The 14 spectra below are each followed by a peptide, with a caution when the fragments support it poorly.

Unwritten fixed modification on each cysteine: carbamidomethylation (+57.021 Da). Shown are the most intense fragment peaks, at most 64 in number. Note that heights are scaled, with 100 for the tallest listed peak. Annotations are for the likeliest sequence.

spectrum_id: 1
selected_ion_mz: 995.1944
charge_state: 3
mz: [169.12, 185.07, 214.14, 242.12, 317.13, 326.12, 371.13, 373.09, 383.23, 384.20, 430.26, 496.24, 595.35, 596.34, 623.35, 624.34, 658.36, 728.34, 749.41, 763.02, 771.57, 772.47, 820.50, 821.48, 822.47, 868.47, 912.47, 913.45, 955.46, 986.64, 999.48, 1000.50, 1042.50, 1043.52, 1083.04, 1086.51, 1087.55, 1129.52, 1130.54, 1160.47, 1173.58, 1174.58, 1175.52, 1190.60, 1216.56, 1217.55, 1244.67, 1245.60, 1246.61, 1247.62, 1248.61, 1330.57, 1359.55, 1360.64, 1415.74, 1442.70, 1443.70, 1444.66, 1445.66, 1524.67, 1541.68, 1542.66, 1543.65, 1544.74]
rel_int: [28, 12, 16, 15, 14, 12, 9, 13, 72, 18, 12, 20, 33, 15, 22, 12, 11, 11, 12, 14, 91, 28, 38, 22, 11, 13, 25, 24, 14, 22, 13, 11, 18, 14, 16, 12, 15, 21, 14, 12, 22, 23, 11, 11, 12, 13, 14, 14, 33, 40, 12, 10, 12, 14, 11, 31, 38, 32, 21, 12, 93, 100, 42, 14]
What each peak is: none
Ranking: no confident match

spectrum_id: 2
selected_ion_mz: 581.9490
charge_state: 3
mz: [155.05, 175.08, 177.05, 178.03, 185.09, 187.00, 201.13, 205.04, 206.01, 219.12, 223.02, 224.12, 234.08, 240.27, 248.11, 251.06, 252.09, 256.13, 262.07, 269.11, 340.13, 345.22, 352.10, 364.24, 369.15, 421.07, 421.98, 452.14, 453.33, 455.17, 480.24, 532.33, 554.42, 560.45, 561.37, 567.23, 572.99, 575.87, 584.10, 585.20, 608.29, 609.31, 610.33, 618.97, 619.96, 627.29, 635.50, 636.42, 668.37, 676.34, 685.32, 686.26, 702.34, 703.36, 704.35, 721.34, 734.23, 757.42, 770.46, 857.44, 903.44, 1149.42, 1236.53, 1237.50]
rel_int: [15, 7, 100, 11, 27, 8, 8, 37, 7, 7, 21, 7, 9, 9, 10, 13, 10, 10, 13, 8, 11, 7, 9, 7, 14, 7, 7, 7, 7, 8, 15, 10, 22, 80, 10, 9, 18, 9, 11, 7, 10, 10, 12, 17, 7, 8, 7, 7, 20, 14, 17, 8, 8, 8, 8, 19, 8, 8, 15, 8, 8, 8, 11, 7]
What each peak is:
m/z 155.05: y(1) +K[Label:13C(6)15N(2)]
m/z 269.11: y(2) +N
m/z 340.13: y(3) +A
m/z 455.17: y(4) +D
m/z 584.10: y(5) +E
m/z 721.34: y(6) +H
m/z 857.44: y(7) +K[Label:13C(6)15N(2)]
m/z 1149.42: y(9) +YE
m/z 1236.53: y(10) +S
m/z 618.97: y(10)++
m/z 668.37: y(11)++ +V
m/z 770.46: y(13)++ +GF
m/z 205.04: b(2) +GF
m/z 262.07: b(3) +G
m/z 251.06: y(2)-H2O
m/z 704.35: y(6)-NH3
m/z 187.00: b(2)-H2O
m/z 177.05: a(2)
m/z 234.08: a(3)
m/z 480.24: a(5)
m/z 567.23: y(5)-NH3 or a(6)
m/z 1237.50: y(10) isotope
Ranking:
1. GFGFVSYEK[Label:13C(6)15N(2)]HEDANK[Label:13C(6)15N(2)]	near certain, 99%

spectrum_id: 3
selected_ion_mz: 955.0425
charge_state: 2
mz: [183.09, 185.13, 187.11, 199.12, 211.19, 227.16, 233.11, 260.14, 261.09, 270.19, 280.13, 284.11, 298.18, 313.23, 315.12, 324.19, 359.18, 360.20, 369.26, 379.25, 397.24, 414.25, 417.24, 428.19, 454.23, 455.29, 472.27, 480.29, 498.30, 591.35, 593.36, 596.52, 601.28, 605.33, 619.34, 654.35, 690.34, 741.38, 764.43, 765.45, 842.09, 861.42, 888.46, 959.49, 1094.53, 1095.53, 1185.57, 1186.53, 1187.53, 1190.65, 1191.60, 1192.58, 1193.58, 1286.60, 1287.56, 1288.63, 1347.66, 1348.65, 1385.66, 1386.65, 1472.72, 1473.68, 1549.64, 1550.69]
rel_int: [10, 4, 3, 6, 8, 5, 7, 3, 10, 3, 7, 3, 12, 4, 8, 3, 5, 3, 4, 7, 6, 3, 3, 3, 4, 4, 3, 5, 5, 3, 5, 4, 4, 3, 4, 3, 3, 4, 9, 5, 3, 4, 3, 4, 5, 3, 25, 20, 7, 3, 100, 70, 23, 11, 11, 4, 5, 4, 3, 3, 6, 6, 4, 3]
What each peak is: none
Ranking: unidentified

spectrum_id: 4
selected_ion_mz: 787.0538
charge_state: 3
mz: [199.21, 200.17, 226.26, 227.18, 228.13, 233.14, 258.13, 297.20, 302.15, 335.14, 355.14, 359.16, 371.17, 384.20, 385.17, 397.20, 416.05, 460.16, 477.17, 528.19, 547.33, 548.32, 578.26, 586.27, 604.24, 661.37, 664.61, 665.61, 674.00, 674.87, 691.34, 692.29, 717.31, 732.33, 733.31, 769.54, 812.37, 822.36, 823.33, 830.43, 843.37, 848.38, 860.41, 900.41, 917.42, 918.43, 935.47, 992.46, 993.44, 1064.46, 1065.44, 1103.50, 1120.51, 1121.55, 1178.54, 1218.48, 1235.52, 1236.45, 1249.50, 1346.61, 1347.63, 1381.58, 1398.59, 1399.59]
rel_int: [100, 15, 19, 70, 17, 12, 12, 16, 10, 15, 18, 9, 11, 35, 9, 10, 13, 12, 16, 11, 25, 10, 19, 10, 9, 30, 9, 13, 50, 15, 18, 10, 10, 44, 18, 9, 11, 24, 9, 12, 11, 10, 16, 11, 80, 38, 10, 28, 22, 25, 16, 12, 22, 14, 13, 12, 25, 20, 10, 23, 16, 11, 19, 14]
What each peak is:
m/z 226.26: y(2) +AK[Label:13C(6)15N(2)]
m/z 297.20: y(3) +A
m/z 384.20: y(4) +S
m/z 547.33: y(5) +Y
m/z 661.37: y(6) +N
m/z 732.33: y(7) +A
m/z 860.41: y(8) +Q
m/z 917.42: y(9) +G
m/z 1064.46: y(10) +F
m/z 1178.54: y(11) +N
m/z 1235.52: y(12) +G
m/z 1398.59: y(13) +Y
m/z 227.18: b(2) +II
m/z 848.38: b(9)
m/z 1103.50: b(22)++
m/z 843.37: y(8)-NH3
m/z 900.41: y(9)-NH3
m/z 1381.58: y(13)-NH3
m/z 992.46: y(20)-H2O++
m/z 528.19: b(5)-H2O
m/z 830.43: b(9)-H2O
m/z 199.21: a(2)
m/z 385.17: y(4) isotope
m/z 548.32: y(5) isotope
m/z 733.31: y(7) isotope
m/z 918.43: y(9) isotope
m/z 1065.44: y(10) isotope
m/z 1236.45: y(12) isotope
m/z 1399.59: y(13) isotope
Ranking:
1. IIMTSSASGIYGNFGQANYSAAK[Label:13C(6)15N(2)]	near certain, 99%

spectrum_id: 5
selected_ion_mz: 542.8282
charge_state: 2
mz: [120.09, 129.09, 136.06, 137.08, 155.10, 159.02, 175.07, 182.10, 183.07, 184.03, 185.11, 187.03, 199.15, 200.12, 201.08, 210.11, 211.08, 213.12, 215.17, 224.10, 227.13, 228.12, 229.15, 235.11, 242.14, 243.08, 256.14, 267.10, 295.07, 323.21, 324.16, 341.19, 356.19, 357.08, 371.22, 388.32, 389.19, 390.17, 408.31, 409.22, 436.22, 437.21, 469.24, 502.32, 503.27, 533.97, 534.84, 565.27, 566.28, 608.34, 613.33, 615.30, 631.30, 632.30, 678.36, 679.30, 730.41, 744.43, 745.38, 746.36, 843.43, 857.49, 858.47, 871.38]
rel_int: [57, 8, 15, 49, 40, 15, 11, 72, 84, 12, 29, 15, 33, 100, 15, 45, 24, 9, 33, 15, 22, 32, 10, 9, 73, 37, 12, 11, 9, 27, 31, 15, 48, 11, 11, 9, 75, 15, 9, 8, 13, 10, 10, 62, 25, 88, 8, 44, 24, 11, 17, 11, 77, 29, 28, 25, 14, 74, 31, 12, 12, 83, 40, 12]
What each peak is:
m/z 155.10: y(1) +K[Label:13C(6)15N(2)]
m/z 242.14: y(2) +S
m/z 389.19: y(3) +F
m/z 502.32: y(4) +I
m/z 631.30: y(5) +E
m/z 744.43: y(6) +L
m/z 857.49: y(7) +L
m/z 228.12: b(2) +QV
m/z 341.19: b(3) +L
m/z 843.43: b(7)
m/z 137.08: y(1)-H2O
m/z 224.10: y(2)-H2O
m/z 371.22: y(3)-H2O
m/z 613.33: y(5)-H2O
m/z 210.11: b(2)-H2O
m/z 323.21: b(3)-H2O
m/z 324.16: b(3)-NH3
m/z 436.22: b(4)-H2O
m/z 565.27: b(5)-H2O
m/z 678.36: b(6)-H2O
m/z 200.12: a(2)
m/z 533.97: p-H2O++
m/z 120.09: imm. F
m/z 390.17: y(3) isotope
m/z 503.27: y(4) isotope
m/z 632.30: y(5) isotope
m/z 745.38: y(6) isotope
m/z 858.47: y(7) isotope
Ranking:
1. QVLLEIFSK[Label:13C(6)15N(2)]	near certain, 99%

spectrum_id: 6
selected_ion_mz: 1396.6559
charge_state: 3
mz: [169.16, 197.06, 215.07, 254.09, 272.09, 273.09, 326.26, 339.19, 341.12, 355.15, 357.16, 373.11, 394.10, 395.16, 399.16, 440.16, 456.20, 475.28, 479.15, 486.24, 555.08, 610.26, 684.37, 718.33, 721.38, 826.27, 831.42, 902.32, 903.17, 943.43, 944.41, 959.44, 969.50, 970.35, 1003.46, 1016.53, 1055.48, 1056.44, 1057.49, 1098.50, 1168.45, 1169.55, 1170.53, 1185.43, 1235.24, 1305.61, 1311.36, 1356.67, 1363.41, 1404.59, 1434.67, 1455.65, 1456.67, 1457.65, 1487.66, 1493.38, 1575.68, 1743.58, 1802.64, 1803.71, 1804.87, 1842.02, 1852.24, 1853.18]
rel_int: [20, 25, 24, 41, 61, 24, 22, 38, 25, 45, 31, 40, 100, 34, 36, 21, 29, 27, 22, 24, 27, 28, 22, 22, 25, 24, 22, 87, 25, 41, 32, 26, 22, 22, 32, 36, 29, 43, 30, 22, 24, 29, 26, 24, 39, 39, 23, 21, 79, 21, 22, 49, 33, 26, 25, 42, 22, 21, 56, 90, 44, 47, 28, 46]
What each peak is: none
Ranking: unassigned

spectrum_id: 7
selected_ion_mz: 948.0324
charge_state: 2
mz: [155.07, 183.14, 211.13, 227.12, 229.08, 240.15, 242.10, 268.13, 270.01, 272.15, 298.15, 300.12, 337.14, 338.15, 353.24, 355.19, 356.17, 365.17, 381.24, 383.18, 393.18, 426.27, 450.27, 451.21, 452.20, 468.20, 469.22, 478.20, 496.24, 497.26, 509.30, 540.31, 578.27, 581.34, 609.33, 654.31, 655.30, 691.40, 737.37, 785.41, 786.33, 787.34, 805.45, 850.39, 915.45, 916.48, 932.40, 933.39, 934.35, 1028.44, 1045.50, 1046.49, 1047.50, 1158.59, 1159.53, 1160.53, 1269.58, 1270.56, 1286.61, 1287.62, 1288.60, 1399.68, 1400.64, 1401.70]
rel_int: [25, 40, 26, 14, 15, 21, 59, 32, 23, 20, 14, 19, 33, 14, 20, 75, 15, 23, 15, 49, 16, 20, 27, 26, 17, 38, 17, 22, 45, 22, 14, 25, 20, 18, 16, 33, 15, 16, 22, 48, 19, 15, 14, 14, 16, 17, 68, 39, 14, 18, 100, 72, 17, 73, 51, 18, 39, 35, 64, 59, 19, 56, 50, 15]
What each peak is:
m/z 155.07: y(1) +K[Label:13C(6)15N(2)]
m/z 242.10: y(2) +S
m/z 355.19: y(3) +I
m/z 426.27: y(4) +A
m/z 540.31: y(5) +N
m/z 654.31: y(6) +N
m/z 785.41: y(7) +M
m/z 932.40: y(8) +F
m/z 1045.50: y(9) +L
m/z 1158.59: y(10) +I
m/z 1286.61: y(11) +Q
m/z 1399.68: y(12) +L
m/z 805.45: y(14)++ +PI
m/z 229.08: b(2) +LD
m/z 383.18: b(4) +GP
m/z 496.24: b(5) +I
m/z 609.33: b(6) +L
m/z 737.37: b(7) +Q
m/z 850.39: b(8) +I
m/z 337.14: y(3)-H2O
m/z 915.45: y(8)-NH3
m/z 1028.44: y(9)-NH3
m/z 211.13: b(2)-H2O
m/z 268.13: b(3)-H2O
m/z 365.17: b(4)-H2O
m/z 478.20: b(5)-H2O
m/z 468.20: a(5)
m/z 581.34: a(6)
m/z 356.17: y(3) isotope
m/z 655.30: y(6) isotope
m/z 786.33: y(7) isotope
m/z 933.39: y(8) isotope
m/z 1046.49: y(9) isotope
m/z 1159.53: y(10) isotope
m/z 1287.62: y(11) isotope
m/z 1400.64: y(12) isotope
Ranking:
1. LDGPILQILFMNNAISK[Label:13C(6)15N(2)]	near certain, 99%

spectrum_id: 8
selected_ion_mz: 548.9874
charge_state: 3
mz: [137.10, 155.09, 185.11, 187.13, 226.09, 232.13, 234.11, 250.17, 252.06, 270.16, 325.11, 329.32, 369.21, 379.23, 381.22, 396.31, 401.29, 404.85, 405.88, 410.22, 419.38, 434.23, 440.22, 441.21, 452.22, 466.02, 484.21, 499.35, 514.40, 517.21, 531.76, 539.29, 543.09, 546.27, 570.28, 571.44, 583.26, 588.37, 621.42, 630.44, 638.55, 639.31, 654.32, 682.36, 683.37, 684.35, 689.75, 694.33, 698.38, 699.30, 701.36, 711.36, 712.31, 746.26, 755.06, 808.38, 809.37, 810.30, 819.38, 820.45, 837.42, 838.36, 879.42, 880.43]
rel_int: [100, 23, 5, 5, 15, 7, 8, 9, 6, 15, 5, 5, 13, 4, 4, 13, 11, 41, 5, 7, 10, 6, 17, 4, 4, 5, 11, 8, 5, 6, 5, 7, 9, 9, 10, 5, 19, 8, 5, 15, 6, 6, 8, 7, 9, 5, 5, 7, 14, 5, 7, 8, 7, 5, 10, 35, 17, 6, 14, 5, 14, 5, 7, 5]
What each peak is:
m/z 155.09: y(1) +K[Label:13C(6)15N(2)]
m/z 270.16: y(2) +D
m/z 369.21: y(3) +V
m/z 484.21: y(4) +D
m/z 583.26: y(5) +V
m/z 711.36: y(6) +Q
m/z 808.38: y(7) +P
m/z 404.85: y(7)++
m/z 879.42: y(8) +A
m/z 440.22: y(8)++
m/z 698.38: y(12)++
m/z 755.06: y(13)++ +L
m/z 250.17: b(2) +K[Label:13C(6)15N(2)]L
m/z 837.42: b(7)
m/z 419.38: b(7)++
m/z 531.76: b(9)++ +PQ
m/z 137.10: y(1)-H2O
m/z 694.33: y(6)-NH3
m/z 232.13: b(2)-H2O
m/z 630.44: y(11)++ or b(5)
m/z 543.09: p-H2O+++
m/z 809.37: y(7) isotope
m/z 838.36: b(7) isotope
m/z 880.43: y(8) isotope
Ranking:
1. K[Label:13C(6)15N(2)]LK[Label:13C(6)15N(2)]EDK[Label:13C(6)15N(2)]APQVDVDK[Label:13C(6)15N(2)]	near certain, 99%

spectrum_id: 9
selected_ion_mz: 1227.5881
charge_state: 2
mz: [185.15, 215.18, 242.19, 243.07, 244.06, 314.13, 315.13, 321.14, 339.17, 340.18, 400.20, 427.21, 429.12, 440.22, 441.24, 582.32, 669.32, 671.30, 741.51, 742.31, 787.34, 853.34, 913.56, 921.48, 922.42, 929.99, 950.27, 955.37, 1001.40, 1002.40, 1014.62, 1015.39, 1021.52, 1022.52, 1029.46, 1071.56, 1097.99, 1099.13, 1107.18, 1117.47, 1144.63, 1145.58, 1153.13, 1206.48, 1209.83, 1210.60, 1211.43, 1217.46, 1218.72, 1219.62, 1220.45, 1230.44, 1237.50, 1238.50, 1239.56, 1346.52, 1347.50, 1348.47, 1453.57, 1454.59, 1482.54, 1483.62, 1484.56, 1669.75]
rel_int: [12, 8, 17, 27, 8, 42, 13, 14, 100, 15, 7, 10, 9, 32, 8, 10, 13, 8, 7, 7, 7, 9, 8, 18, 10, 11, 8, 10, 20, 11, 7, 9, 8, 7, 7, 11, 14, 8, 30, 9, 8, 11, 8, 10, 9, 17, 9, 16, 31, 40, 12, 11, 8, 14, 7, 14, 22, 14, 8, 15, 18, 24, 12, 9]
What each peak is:
m/z 242.19: y(2) +SK[Label:13C(6)15N(2)]
m/z 339.17: y(3) +P
m/z 440.22: y(4) +T
m/z 582.32: y(6) +AA
m/z 669.32: y(7) +S
m/z 1001.40: y(11)
m/z 1217.46: y(13) +TD
m/z 1346.52: y(14) +E
m/z 1482.54: y(15) +K[Label:13C(6)15N(2)]
m/z 742.31: y(15)++
m/z 1014.62: y(20)++
m/z 243.07: b(2) +LE
m/z 314.13: b(3) +A
m/z 427.21: b(4) +I
m/z 671.30: b(6) +ED
m/z 1237.50: b(11)
m/z 1453.57: b(13) +TD
m/z 321.14: y(3)-H2O
m/z 955.37: b(9)-NH3
m/z 215.18: a(2)
m/z 1218.72: p-H2O++
m/z 441.24: y(4) isotope
m/z 1002.40: y(11) isotope
Ranking:
1. LEAIEDDSVK[Label:13C(6)15N(2)]ETDSSSASAATPSK[Label:13C(6)15N(2)]	near certain, 99%

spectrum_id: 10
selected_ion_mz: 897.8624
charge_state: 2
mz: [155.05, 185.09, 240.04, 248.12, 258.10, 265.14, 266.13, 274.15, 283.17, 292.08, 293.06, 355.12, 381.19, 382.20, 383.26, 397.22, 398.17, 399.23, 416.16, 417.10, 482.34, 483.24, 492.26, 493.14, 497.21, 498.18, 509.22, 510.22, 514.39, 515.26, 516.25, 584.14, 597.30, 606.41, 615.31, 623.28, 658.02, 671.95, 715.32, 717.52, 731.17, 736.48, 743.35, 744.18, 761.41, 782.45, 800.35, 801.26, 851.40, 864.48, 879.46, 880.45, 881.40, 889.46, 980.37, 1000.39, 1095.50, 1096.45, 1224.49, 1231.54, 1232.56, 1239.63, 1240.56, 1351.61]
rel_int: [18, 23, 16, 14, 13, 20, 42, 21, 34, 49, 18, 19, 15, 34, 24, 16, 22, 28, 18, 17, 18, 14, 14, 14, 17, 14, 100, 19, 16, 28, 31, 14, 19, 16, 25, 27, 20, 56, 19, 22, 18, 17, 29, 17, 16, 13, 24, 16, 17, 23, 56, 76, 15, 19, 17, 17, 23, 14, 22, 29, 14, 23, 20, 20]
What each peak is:
m/z 155.05: y(1) +K[Label:13C(6)15N(2)]
m/z 283.17: y(2) +Q
m/z 509.22: y(4) +PE
m/z 623.28: y(5) +N
m/z 736.48: y(6) +L
m/z 851.40: y(7) +D
m/z 980.37: y(8) +E
m/z 1095.50: y(9) +D
m/z 1224.49: y(10) +E
m/z 265.14: y(2)-H2O
m/z 266.13: y(2)-NH3
m/z 492.26: y(4)-NH3
m/z 258.10: b(3)-H3PO4
m/z 510.22: y(4) isotope
m/z 1096.45: y(9) isotope
Ranking:
1. TS[Phospho]STNEDEDLNPEQK[Label:13C(6)15N(2)]	toss-up, 50%
2. TSS[Phospho]TNEDEDLNPEQK[Label:13C(6)15N(2)]	long shot, 35%
3. T[Phospho]SSTNEDEDLNPEQK[Label:13C(6)15N(2)]	long shot, 10%
Too few site-determining ions to place the modification firmly.

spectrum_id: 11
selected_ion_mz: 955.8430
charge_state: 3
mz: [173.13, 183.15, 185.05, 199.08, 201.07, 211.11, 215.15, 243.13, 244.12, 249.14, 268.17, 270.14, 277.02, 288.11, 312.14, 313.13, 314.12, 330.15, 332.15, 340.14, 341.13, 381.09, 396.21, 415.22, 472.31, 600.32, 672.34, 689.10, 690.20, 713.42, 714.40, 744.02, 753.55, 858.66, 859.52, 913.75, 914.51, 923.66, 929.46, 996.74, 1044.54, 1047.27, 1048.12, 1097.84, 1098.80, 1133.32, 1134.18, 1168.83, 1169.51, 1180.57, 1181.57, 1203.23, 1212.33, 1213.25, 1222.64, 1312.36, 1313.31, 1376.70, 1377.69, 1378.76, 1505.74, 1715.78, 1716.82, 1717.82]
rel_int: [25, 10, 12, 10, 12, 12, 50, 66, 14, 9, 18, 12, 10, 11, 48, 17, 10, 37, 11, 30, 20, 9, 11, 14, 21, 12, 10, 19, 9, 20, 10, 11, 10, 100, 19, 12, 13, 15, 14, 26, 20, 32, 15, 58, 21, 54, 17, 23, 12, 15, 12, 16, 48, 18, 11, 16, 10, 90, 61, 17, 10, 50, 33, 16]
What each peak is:
m/z 268.17: y(2) +LK[Label:13C(6)15N(2)]
m/z 415.22: y(3) +F
m/z 472.31: y(4) +G
m/z 600.32: y(5) +Q
m/z 713.42: y(6) +I
m/z 929.46: y(8) +TD
m/z 1044.54: y(9) +D
m/z 1180.57: y(10) +K[Label:13C(6)15N(2)]
m/z 689.10: y(12)++ +PV
m/z 1505.74: y(13) +E
m/z 753.55: y(13)++
m/z 1715.78: y(15) +PL
m/z 858.66: y(15)++
m/z 996.74: y(17)++ +FE
m/z 1047.27: y(18)++ +T
m/z 1097.84: y(19)++ +T
m/z 1133.32: y(20)++ +A
m/z 1168.83: y(21)++ +A
m/z 1212.33: y(22)++ +S
m/z 1312.36: y(24)++ +SL
m/z 243.13: b(2) +LE
m/z 330.15: b(3) +S
m/z 672.34: b(7)
m/z 1203.23: y(22)-H2O++
m/z 312.14: b(3)-H2O
m/z 215.15: a(2)
m/z 1376.70: y(12) or y(25)++
m/z 714.40: y(6) isotope
m/z 1181.57: y(10) isotope
m/z 1716.82: y(15) isotope
Ranking:
1. LESLSAATTFEPLEPVK[Label:13C(6)15N(2)]DTDIQGFLK[Label:13C(6)15N(2)]	near certain, 99%

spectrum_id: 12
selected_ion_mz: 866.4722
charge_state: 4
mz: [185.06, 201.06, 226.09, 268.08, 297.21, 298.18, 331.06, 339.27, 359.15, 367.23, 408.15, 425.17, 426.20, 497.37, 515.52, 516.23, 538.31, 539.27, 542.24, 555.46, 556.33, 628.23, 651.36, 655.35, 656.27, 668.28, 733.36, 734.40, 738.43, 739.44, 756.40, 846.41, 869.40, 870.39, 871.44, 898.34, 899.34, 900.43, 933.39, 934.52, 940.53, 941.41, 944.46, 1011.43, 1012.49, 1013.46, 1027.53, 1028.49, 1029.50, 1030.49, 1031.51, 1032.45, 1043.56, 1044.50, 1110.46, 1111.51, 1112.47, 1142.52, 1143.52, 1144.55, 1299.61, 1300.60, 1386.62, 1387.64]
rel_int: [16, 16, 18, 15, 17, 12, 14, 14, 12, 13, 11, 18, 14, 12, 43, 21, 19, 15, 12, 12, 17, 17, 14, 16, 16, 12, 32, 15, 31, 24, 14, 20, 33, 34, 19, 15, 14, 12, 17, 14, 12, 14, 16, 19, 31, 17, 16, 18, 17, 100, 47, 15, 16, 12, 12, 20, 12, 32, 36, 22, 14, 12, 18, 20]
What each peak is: none
Ranking: none found

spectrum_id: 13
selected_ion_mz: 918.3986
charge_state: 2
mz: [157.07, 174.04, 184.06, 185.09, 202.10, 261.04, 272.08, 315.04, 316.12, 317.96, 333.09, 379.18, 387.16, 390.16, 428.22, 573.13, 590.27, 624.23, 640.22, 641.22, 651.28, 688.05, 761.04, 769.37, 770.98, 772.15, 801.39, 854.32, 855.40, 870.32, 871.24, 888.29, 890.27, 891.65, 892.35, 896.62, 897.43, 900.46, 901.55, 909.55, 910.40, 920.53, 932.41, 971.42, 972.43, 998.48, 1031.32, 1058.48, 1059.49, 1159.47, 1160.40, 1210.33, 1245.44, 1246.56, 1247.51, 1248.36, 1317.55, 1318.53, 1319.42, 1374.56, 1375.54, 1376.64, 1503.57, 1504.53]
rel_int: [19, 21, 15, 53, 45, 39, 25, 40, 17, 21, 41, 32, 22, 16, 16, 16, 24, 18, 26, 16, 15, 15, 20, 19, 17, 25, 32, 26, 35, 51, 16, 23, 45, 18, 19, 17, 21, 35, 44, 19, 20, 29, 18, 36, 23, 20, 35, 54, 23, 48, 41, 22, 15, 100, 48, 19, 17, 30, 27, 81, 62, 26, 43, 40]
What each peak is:
m/z 185.09: y(1) +R[Label:13C(6)15N(4)]
m/z 379.18: y(3) +GH
m/z 640.22: y(5) +NF
m/z 769.37: y(6) +E
m/z 870.32: y(7) +T
m/z 971.42: y(8) +T
m/z 1058.48: y(9) +S
m/z 1159.47: y(10) +T
m/z 1246.56: y(11) +S
m/z 624.23: y(11)++
m/z 1317.55: y(12) +A
m/z 1374.56: y(13) +G
m/z 688.05: y(13)++
m/z 1503.57: y(14) +E
m/z 202.10: b(2) +NS
m/z 333.09: b(3) +M
m/z 590.27: b(6) +EGA
m/z 184.06: b(2)-H2O
m/z 315.04: b(3)-H2O
m/z 573.13: b(6)-NH3
m/z 174.04: a(2)
m/z 909.55: p-H2O++
m/z 871.24: y(7) isotope
m/z 972.43: y(8) isotope
m/z 1059.49: y(9) isotope
m/z 1160.40: y(10) isotope
m/z 1247.51: y(11) isotope
m/z 1375.54: y(13) isotope
m/z 1504.53: y(14) isotope
Ranking:
1. NSMEGASTSTTENFGHR[Label:13C(6)15N(4)]	near certain, 99%

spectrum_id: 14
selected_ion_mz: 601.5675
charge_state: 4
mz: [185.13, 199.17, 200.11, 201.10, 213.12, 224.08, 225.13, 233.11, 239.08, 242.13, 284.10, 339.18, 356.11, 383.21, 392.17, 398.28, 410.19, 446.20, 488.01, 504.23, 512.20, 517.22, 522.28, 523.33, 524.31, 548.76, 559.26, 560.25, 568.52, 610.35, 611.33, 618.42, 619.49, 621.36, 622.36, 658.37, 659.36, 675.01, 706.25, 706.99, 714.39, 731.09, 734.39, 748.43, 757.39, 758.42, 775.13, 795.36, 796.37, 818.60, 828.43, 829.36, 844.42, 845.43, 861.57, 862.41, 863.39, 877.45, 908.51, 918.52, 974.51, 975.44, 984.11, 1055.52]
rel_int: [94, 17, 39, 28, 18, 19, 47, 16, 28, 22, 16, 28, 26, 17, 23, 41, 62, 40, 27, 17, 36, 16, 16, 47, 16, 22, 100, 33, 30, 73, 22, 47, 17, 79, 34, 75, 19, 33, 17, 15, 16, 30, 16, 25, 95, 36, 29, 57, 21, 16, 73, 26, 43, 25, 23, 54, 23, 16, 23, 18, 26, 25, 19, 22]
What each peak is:
m/z 185.13: y(1) +R[Label:13C(6)15N(4)]
m/z 446.20: y(4) +SSS
m/z 559.26: y(5) +L
m/z 658.37: y(6) +V
m/z 795.36: y(7) +H
m/z 398.28: y(7)++
m/z 908.51: y(8) +L
m/z 1055.52: y(9) +F
m/z 706.25: y(13)++
m/z 775.13: y(14)++ +H
m/z 517.22: y(14)+++
m/z 818.60: y(15)++ +S
m/z 862.41: y(16)++ +S
m/z 918.52: y(17)++ +L
m/z 984.11: y(18)++ +M
m/z 731.09: y(20)+++ +SH
m/z 213.12: b(2) +VI
m/z 618.42: b(12)++
m/z 675.01: b(13)++ +I
m/z 748.43: b(14)++ +F
m/z 974.51: b(9)-H2O
m/z 560.25: y(5) isotope
m/z 659.36: y(6) isotope
m/z 796.37: y(7) isotope
Ranking:
1. VISHMLSSHGGEIFLHVLSSSR[Label:13C(6)15N(4)]	near certain, 99%

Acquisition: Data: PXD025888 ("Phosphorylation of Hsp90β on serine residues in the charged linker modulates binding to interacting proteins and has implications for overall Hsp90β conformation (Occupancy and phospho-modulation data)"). Organism: Homo sapiens. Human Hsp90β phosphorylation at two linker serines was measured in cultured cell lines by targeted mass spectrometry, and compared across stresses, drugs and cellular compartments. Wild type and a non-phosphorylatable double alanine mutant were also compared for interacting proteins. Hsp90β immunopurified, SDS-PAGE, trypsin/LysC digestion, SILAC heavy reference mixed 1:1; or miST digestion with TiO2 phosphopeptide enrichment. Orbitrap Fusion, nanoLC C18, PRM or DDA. Spectra were acquired on Orbitrap Fusion. Low-resolution MS/MS; allow 0.5 m/z on fragment masses.